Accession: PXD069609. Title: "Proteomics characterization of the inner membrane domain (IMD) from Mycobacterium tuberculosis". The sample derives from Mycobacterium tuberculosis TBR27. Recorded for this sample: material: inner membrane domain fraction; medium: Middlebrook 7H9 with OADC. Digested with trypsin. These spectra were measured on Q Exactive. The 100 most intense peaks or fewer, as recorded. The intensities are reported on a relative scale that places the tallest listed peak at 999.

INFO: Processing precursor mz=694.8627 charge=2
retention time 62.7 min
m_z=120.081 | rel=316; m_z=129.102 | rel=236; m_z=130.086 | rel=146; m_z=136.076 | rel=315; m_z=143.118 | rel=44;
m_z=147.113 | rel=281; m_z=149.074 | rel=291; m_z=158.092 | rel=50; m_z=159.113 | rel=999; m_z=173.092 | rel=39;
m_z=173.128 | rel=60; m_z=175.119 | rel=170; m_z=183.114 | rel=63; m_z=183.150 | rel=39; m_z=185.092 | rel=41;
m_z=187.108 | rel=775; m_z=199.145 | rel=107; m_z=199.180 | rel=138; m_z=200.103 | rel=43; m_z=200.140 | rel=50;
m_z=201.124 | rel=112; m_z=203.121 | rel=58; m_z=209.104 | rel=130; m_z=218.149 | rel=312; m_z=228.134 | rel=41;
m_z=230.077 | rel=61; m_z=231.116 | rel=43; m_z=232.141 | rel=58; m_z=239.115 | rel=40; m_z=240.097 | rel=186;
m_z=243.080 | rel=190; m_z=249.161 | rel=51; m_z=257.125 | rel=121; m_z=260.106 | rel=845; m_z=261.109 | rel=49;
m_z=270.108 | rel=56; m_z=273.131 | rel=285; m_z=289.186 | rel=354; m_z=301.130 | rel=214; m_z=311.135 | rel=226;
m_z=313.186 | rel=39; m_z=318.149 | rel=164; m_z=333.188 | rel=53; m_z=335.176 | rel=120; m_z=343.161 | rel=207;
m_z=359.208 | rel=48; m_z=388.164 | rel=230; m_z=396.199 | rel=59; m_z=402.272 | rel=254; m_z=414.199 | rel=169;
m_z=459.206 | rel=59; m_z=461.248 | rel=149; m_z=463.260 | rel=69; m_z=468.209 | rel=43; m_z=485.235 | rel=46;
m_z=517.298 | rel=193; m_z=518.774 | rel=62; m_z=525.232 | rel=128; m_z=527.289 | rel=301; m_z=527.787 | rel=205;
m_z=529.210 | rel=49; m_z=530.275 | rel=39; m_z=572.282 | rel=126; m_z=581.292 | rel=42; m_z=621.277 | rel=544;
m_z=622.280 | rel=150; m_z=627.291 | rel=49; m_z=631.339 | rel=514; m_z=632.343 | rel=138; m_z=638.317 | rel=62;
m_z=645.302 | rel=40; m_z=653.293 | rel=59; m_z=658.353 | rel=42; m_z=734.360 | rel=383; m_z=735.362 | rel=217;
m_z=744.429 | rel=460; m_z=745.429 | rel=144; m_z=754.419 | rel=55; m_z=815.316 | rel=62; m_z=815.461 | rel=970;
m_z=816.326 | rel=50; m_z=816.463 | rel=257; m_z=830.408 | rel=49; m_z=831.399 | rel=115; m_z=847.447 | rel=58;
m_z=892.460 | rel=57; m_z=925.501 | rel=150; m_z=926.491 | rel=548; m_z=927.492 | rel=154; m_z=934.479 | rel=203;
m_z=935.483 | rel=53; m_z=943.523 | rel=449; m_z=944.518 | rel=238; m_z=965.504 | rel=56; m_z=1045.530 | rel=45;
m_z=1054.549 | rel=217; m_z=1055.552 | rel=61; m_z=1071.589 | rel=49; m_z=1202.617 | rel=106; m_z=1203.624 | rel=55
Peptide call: SVMQQALNDLAAK
Assignment confidence: 0.99
Mods: none
Molecular formula: C58H101N17O20S
Calculated monoisotopic mass: 1387.7129 Da
Matched intensity: 63%
Bonds covered: 11 of 12
Assignments: {"147.113": "y1", "218.149": "y2", "289.186": "y3", "402.272": "y4", "517.298": "y5", "631.339": "y6", "744.429": "y7", "815.461": "y8", "943.523": "y9", "1071.589": "y10", "1202.617": "y11", "187.108": "b2", "318.149": "b3", "645.302": "b6", "129.102": "y1-H2O", "130.086": "y1-NH3", "200.140": "y2-H2O", "201.124": "y2-NH3", "925.501": "y9-H2O", "926.491": "y9-NH3", "463.260": "y9-H2O(2+)", "1054.549": "y10-NH3", "527.289": "y10-H2O(2+)", "627.291": "b6-H2O", "159.113": "a2", "200.103": "internal QA", "203.121": "internal VM-CO", "228.134": "internal LN", "230.077": "internal ND", "231.116": "internal VM", "257.125": "internal QQ", "260.106": "internal MQ", "313.186": "internal QAL", "343.161": "internal LND", "388.164": "internal MQQ", "414.199": "internal ALND", "459.206": "internal MQQA", "261.109": "internal MQ 13C", "527.787": "y10-H2O(2+) 13C", "632.343": "y6 13C", "745.429": "y7 13C", "816.463": "y8 13C", "927.492": "y9-NH3 13C", "944.518": "y9 13C", "1055.552": "y10-NH3 13C", "1203.624": "y11 13C"}